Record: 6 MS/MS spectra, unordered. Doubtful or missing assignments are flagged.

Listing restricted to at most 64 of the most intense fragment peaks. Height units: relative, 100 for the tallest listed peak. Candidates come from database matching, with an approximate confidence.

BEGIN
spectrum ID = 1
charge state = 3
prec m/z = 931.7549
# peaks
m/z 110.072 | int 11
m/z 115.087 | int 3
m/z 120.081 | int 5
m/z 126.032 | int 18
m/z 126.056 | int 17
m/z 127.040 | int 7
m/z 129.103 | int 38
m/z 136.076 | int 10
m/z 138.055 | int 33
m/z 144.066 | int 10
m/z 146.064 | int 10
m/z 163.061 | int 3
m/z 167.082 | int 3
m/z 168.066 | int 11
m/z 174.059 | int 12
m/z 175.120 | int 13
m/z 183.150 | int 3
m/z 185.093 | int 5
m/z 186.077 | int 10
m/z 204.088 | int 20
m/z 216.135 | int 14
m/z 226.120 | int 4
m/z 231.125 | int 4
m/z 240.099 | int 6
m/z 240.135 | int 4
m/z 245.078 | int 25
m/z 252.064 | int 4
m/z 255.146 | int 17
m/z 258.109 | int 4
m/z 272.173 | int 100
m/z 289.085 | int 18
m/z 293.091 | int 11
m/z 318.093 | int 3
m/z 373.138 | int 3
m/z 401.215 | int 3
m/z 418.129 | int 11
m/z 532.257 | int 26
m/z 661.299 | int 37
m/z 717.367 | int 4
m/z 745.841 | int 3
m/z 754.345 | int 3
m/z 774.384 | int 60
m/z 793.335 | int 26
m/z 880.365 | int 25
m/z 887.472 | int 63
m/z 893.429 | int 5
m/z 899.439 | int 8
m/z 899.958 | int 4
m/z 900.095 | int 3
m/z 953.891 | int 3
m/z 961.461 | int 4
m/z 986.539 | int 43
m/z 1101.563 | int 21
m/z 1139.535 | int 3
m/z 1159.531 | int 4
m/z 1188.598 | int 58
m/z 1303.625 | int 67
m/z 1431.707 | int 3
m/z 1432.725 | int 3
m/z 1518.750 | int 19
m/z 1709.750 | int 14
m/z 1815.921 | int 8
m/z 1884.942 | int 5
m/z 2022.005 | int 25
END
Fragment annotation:
y1+: 175.120
y2+: 272.173
y3+: 401.215
y4+: 532.257
y5+: 661.299
y6+: 774.384
y7+: 887.472
y8+: 986.539
y9+: 1101.563
y10+: 1188.598
y11+: 1303.625
y12+: 1431.707
y13+: 1518.750
y16+: 1815.921
b1+: 174.059
b2+: 289.085
b3+: 418.129
y2-NH3+: 255.146
y16-NH3++: 899.958
y17-H3PO4+: 1884.942
y18-H3PO4+: 2022.005
b6-H2O+: 793.335
b7-H3PO4+: 880.365
b13-H3PO4++: 754.345
b15-H3PO4+: 1709.750
b17-H3PO4++: 961.461
a1+: 146.064
PS-H2O internal: 167.082
PS internal: 185.093
SK internal: 216.135
EQ-H2O internal: 240.099
DE internal: 245.078
EQ internal: 258.109
DSD internal: 318.093
DEQ internal: 373.138
imm(H): 110.072
Candidate peptides:
  [+42.0106]-MDEQKHS[+79.9663]PSISKDSDVLLEMEPR 0.99
Bonds covered: 17 of 22
Organism: Exaiptasia diaphana
Precursor neutral mass: 2792.243 Da

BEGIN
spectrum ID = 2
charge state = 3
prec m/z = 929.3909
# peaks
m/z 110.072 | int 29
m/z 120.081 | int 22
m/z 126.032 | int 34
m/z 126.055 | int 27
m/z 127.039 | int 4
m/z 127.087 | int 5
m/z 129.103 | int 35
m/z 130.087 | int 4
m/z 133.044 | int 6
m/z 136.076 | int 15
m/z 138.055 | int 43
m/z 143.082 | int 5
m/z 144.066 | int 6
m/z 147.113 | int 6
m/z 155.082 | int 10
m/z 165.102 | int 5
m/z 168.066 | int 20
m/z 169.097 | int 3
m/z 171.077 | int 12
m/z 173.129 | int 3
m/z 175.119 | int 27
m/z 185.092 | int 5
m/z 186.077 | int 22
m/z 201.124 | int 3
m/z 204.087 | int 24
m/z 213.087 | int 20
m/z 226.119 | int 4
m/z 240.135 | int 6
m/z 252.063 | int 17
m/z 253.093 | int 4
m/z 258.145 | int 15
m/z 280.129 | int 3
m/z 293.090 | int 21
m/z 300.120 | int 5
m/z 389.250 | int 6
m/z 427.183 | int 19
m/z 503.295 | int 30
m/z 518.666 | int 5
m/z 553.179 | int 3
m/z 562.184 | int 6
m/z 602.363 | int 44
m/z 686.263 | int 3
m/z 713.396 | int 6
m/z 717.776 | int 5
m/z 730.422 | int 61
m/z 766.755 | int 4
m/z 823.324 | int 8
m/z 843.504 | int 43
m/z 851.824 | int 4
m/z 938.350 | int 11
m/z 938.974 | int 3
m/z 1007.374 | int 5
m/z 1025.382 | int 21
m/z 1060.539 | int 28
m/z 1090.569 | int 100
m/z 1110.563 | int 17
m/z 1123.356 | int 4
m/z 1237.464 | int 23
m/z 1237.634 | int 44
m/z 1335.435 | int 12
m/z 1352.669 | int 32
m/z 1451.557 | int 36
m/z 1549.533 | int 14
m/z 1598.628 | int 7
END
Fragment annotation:
y1+: 175.119
y3+: 389.250
y4+: 503.295
y5+: 602.363
y6+: 730.422
y7+: 843.504
y9+: 1090.569
y10+: 1237.634
y11+: 1352.669
b2+: 258.145
b8++: 518.666
b9+: 1123.356
b9++: 562.184
b11+: 1335.435
b13+: 1549.533
y6-NH3+: 713.396
b2-H2O+: 240.135
b6-H3PO4+: 686.263
b7-H3PO4+: 823.324
b8-H3PO4+: 938.350
b9-H3PO4+: 1025.382
b9-H2O++: 553.179
b11-H3PO4+: 1237.464
b13-H3PO4+: 1451.557
b13-NH3++: 766.755
b14-H3PO4+: 1598.628
SL-CO internal: 173.129
SP internal: 185.092
SL internal: 201.124
PD internal: 213.087
HD internal: 253.093
DSP internal: 300.120
PDVD internal: 427.183
imm(H): 110.072
imm(F): 120.081
imm(C(cam)): 133.044
Candidate peptides:
  KES[+79.9663]DDEHDSPDVDFC[+57.0215]SLQVNTLR 0.98
Bonds covered: 13 of 22
Organism: Exaiptasia diaphana
Precursor neutral mass: 2785.151 Da

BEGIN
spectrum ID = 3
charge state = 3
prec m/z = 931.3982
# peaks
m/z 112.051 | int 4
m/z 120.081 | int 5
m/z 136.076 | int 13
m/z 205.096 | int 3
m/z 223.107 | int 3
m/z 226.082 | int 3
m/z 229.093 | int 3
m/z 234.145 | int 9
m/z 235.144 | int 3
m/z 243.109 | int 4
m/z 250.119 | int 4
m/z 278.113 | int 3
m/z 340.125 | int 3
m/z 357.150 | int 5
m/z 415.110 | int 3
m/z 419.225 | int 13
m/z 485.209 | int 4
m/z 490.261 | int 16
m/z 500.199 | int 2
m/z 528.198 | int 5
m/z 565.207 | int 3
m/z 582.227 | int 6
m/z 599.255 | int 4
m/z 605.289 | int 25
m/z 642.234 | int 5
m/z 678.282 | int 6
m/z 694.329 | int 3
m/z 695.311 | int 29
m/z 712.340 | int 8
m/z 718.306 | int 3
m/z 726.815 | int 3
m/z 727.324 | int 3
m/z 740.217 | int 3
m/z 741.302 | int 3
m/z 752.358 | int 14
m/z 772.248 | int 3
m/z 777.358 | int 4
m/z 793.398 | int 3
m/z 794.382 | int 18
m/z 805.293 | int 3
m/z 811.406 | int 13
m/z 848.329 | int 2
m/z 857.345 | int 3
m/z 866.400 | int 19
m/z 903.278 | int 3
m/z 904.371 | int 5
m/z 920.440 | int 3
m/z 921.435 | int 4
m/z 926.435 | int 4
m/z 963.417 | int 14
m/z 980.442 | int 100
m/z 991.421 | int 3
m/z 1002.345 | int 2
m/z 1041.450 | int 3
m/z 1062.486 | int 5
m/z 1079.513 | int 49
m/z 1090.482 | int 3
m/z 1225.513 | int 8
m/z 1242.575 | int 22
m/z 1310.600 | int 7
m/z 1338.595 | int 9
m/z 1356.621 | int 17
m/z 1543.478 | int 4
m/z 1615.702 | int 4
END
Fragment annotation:
y2+: 234.145
y4+: 419.225
y5+: 490.261
y6+: 605.289
y7+: 752.358
y8+: 866.400
y9+: 980.442
y10+: 1079.513
y11+: 1242.575
y12+: 1356.621
b2+: 243.109
b3+: 357.150
b4+: 485.209
b5+: 599.255
b6+: 712.340
b7+: 811.406
b8+: 926.435
b9+: 1041.450
y9-NH3+: 963.417
y10-NH3+: 1062.486
b2-NH3+: 226.082
b3-NH3+: 340.125
b5-NH3+: 582.227
b6-H2O+: 694.329
b6-NH3+: 695.311
b7-H2O+: 793.398
b7-NH3+: 794.382
b11-H3PO4+: 1225.513
b12-H3PO4+: 1338.595
b14-H3PO4+: 1615.702
NN internal: 229.093
NY-CO internal: 250.119
NY internal: 278.113
imm(F): 120.081
imm(Y): 136.076
Candidate peptides:
  QNNQNLVDDDS[+79.9663]LNYVNNFDAGQSK 0.99
Bonds covered: 18 of 23
Organism: Exaiptasia diaphana
Precursor neutral mass: 2791.173 Da

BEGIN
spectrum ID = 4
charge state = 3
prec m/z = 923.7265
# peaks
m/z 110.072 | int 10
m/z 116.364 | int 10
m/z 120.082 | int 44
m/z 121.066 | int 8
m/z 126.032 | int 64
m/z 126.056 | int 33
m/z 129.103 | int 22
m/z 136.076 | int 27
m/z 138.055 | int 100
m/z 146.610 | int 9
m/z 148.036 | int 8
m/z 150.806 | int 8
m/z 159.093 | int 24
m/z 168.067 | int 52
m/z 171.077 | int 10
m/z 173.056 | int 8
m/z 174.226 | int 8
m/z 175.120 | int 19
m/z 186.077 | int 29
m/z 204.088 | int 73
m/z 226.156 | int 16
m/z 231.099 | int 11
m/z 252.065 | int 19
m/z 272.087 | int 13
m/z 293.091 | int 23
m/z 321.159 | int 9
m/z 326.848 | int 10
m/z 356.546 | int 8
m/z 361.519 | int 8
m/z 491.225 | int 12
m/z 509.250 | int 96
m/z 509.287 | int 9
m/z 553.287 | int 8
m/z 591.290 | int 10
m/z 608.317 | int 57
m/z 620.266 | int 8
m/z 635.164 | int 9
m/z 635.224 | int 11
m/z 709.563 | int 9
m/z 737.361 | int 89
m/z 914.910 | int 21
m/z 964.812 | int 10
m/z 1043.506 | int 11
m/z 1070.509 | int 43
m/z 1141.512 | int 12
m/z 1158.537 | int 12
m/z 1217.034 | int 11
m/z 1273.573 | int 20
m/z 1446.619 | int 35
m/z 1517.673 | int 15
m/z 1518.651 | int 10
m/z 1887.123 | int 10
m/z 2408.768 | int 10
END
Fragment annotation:
y1+: 175.120
y4+: 509.250
y5+: 608.317
y6+: 737.361
y8+: 1070.509
y13+: 1517.673
b2+: 231.099
y2-NH3+: 321.159
y5-NH3+: 591.290
y16-NH3++: 914.910
PK internal: 226.156
imm(F): 120.082
imm(Y): 136.076
imm(W): 159.093
Candidate peptides:
  ETPKGS[+79.9663]DENLTASSDSFWEVGNYR 0.70
  ET[+79.9663]PKGSDENLTASSDSFWEVGNYR 0.15
  something else 0.15
Too few site-determining ions to place the modification firmly.
Organism: Exaiptasia diaphana
Precursor neutral mass: 2768.158 Da

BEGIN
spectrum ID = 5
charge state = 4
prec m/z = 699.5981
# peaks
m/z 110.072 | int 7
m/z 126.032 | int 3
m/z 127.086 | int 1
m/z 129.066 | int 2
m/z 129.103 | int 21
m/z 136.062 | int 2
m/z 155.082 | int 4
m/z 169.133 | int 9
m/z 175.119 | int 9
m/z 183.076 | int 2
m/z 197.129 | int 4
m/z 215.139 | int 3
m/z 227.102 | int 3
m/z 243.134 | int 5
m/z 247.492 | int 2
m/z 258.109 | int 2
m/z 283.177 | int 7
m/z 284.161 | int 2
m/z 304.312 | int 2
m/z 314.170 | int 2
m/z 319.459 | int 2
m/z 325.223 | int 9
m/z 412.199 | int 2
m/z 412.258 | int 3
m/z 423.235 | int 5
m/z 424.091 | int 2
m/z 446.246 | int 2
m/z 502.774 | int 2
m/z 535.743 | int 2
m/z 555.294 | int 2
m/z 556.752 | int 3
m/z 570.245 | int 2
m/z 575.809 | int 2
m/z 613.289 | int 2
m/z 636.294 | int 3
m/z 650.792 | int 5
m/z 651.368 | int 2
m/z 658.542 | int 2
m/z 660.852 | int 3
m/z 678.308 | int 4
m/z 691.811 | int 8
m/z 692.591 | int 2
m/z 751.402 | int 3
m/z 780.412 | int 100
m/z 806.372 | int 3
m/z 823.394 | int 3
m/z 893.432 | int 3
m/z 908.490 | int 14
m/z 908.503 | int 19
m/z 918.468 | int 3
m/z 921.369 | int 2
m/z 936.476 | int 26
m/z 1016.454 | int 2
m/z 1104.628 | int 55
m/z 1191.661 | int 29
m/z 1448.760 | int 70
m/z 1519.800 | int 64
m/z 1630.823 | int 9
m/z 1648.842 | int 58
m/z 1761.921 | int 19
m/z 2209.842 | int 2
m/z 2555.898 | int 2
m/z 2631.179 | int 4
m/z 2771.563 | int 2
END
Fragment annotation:
y1+: 175.119
y7+: 780.412
y8+: 908.503
y10+: 1104.628
y11+: 1191.661
y12++: 660.852
y14+: 1448.760
y15+: 1519.800
y16+: 1648.842
y17+: 1761.921
b9+: 921.369
y8-NH3++: 446.246
y15-H2O++: 751.402
y16-H2O+: 1630.823
b5-H3PO4+: 423.235
b9-H3PO4+: 823.394
b9-H3PO4++: 412.199
b10-H3PO4+: 936.476
b10-H2O+: 1016.454
PG-CO internal: 127.086
AG internal: 129.066
PG internal: 155.082
PV-CO internal: 169.133
PV internal: 197.129
LE-CO internal: 215.139
PE internal: 227.102
LE internal: 243.134
EAG internal: 258.109
PGK internal: 283.177
SPV internal: 284.161
LEA internal: 314.170
PVK internal: 325.223
SPVK internal: 412.258
imm(H): 110.072
Candidate peptides:
  AS[+79.9663]PGKPESSLLEAGAESPVKPTAQHAR 0.85
  something else 0.15
Bonds covered: 11 of 26
Organism: Exaiptasia diaphana
Precursor neutral mass: 2794.363 Da

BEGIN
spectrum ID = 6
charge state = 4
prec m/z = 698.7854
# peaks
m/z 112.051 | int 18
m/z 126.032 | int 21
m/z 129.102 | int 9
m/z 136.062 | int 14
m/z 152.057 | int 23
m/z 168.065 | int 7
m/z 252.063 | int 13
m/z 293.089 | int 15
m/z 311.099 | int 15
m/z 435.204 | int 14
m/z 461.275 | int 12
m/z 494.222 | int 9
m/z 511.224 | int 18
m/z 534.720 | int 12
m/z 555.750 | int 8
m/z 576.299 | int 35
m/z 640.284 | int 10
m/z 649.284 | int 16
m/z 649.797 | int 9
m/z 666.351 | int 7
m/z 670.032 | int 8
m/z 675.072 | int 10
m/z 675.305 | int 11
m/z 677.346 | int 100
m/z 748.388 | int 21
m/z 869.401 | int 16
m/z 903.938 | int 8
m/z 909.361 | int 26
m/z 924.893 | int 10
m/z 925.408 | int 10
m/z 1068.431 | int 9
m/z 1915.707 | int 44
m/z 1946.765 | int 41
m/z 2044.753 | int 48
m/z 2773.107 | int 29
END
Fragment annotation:
y4+: 461.275
y5+: 576.299
y6+: 677.346
y7+: 748.388
b9+: 1068.431
b9++: 534.720
b16+: 1915.707
b17+: 2044.753
y1-H2O+: 129.102
b16-H3PO4++: 909.361
b17-H3PO4+: 1946.765
Candidate peptides:
  AKKDS[+79.9663]DDDLIAHS[+79.9663]EDDEATDSNLK 0.90
Bonds covered: 6 of 23
Precursor neutral mass: 2791.112 Da

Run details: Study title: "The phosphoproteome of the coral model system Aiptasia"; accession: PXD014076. Organism of origin: Exaiptasia diaphana. Conditions of this sample: material: whole anemones; extract: TiO2 phosphopeptide enrichment after high pH fractionation. Protease for the digest: trypsin. Multiply charged fragments may be listed at their singly charged m/z, since the data were charge-deconvoluted.